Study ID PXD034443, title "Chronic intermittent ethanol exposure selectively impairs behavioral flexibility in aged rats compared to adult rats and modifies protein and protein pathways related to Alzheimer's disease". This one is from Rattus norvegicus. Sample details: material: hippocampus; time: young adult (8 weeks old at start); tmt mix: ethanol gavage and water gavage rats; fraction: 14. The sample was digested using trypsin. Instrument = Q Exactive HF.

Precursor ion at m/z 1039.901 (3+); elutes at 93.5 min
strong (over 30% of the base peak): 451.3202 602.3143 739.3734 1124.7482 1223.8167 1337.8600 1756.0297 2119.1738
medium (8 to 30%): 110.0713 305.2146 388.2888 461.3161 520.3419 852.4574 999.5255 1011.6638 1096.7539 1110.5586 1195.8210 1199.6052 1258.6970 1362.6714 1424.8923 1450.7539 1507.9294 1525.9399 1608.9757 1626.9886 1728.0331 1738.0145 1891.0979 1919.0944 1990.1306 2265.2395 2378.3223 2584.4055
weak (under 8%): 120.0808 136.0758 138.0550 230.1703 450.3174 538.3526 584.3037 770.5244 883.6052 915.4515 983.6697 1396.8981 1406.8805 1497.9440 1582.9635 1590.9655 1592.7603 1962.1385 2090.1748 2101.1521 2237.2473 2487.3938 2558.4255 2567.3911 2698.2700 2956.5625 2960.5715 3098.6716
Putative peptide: (tmtpro)-RPLVLQLVNSTTEYAEFLHC(triox)K(tmtpro)
ID confidence: strong
Modified residues: a TMTpro tag on the N-terminus, trioxidation on C20 and a TMTpro tag on K21; Chemical formula: C127[13C]14H227N31[15N]4O41S; Monoisotopic mass: 3116.6826 Da; Explained intensity: 83%; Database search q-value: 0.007; Protein: Dynamin-1 (Dnm1, P21575); Location: 67-87; Taxon: Rattus norvegicus; Measured neutral mass: 3116.681 Da; Order not shown by the fragments: P2-V4
Identified fragments: 451.3202 (y1); 602.3143 (y2); 739.3734 (y3); 852.4574 (y4); 999.5255 (y5); 1199.6052 (y7); 1362.6714 (y8); 1592.7603 (y10); 461.3161 (b1); 770.5244 (b4); 883.6052 (b5); 1011.6638 (b6); 1124.7482 (b7); 1223.8167 (b8); 1337.8600 (b9); 1424.8923 (b10); 1525.9399 (b11); 1626.9886 (b12); 1756.0297 (b13); 1919.0944 (b14); 1990.1306 (b15); 2119.1738 (b16); 1258.6970 (b19²⁺); 584.3037 (y2-H2O); 1110.5586 (y6-H2O); 1406.8805 (b10-H2O); 1507.9294 (b11-H2O); 1608.9757 (b12-H2O); 1738.0145 (b13-H2O); 2101.1521 (b16-H2O); 983.6697 (a6); 1096.7539 (a7); 1195.8210 (a8); 1396.8981 (a10); 1497.9440 (a11); 1728.0331 (a13); 1891.0979 (a14); 1962.1385 (a15); 110.0713 (immonium H); 120.0808 (immonium F); 136.0758 (immonium Y); 305.2146 (intact tag)